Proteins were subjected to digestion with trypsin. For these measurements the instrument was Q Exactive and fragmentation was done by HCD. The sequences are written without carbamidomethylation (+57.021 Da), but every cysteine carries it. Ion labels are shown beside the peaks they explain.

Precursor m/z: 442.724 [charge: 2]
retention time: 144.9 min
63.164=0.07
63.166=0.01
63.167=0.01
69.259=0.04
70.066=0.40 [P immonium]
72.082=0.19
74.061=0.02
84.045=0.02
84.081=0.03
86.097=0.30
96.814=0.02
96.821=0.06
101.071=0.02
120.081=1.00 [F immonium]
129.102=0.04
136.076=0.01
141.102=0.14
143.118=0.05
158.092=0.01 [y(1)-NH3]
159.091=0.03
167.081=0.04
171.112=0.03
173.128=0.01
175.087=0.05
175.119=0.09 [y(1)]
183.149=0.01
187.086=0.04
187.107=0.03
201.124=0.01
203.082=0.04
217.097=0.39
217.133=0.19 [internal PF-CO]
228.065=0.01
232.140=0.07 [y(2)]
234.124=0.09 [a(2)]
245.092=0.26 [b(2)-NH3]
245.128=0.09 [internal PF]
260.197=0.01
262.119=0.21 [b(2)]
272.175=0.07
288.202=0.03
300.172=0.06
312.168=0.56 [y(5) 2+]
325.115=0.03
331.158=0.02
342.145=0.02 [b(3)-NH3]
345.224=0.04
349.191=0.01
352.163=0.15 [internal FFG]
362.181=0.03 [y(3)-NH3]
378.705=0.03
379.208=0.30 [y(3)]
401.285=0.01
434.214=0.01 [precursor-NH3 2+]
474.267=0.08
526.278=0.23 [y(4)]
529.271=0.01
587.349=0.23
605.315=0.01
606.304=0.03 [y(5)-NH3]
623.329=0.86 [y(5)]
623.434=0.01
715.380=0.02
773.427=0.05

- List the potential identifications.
  FNPFFGR - firm

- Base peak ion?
  m/z 120.081 is identified as F immonium, representing the immonium ion of phenylalanine.